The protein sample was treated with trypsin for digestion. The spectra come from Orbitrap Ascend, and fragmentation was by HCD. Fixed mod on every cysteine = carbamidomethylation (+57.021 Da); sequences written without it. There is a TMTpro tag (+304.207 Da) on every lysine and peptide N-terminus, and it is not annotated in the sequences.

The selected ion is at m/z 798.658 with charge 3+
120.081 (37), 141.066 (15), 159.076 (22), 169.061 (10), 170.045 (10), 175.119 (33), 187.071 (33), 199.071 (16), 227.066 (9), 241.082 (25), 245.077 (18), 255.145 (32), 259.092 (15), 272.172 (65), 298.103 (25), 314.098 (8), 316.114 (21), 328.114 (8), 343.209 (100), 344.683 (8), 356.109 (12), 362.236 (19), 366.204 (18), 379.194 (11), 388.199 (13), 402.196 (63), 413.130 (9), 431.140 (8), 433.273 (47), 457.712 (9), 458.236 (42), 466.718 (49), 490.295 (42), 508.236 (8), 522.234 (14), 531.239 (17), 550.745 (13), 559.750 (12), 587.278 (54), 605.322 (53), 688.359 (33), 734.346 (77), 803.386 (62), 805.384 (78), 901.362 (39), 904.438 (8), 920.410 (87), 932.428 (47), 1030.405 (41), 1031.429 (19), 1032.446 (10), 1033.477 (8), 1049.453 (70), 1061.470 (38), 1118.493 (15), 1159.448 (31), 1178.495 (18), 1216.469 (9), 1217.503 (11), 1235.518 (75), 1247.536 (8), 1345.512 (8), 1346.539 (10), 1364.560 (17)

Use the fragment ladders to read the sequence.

Precursor m/z = 798.658, charge = 3+, neutral mass = 2392.952 Da.

Here is the y series, read from the C-terminus and starting from water plus a proton (19.018):
y1 175.119: +156.101 = R
y2 272.172: +97.053 = P
y3 343.209: +71.037 = A
y4 458.236: +115.027 = D
y5 587.278: +129.042 = E
y6 734.346: +147.068 = F
y7 805.384: +71.038 = A
y8 920.410: +115.026 = D
y9 1049.453: +129.043 = E
y10 1178.495: +129.042 = E
y11 1235.518: +57.023 = G
y12 1364.560: +129.042 = E
Interval from the last y ion to the full peptide (MH+): 1029.40 = residues left unassigned

The b series goes from the N-terminus, and its starting value is a proton (1.007):
b1 362.236: +361.229 = G with the terminal +304.21
b2 433.273: +71.037 = A
b3 490.295: +57.022 = G
b4 605.322: +115.027 = D
b ion 901.362: +296.040 = residues left unassigned
b ion 1030.405: +129.043 = E
b ion 1159.448: +129.043 = E
b ion 1216.469: +57.021 = G
b ion 1345.512: +129.043 = E

What the steps support is GAGD[296.040]EEGEEDAFEDAPR; they leave the rest open.

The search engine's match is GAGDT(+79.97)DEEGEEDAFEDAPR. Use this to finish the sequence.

Gap 296.040 -> T(+79.97)D (296.041)
The whole peptide comes to 2392.950 Da, against 2392.952 measured.

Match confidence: 99%
Explained peaks: y3+ (343.21), y8+ (920.41), y7+ (805.38), y6+ (734.35), y11+ (1235.52), y9+ (1049.45), y2+ (272.17), b6-H3PO4+ (803.39), y5+ (587.28), b4+ (605.32), b2+ (433.27), b7-H3PO4+ (932.43), b3+ (490.30), y4+ (458.24), b7+ (1030.41), b6+ (901.36), b8-H3PO4+ (1061.47), immonium F (120.08), y1+ (175.12), int EG (187.07), b5-H3PO4+ (688.36), y2-NH3+ (255.15), b8+ (1159.45), int EE-H2O (241.08), int EEG-H2O (298.10), int EG-CO (159.08), int EEG (316.11), b1+ (362.24), y10+ (1178.50), int DE (245.08), y12+ (1364.56), b9-H3PO4+ (1118.49), int EE (259.09), y11-H2O+ (1217.50), int EG-H2O (169.06), y12-H2O+ (1346.54), int DE-H2O (227.07), b9+ (1216.47), b10-H3PO4+ (1247.54), int DEEG (431.14), b10+ (1345.51)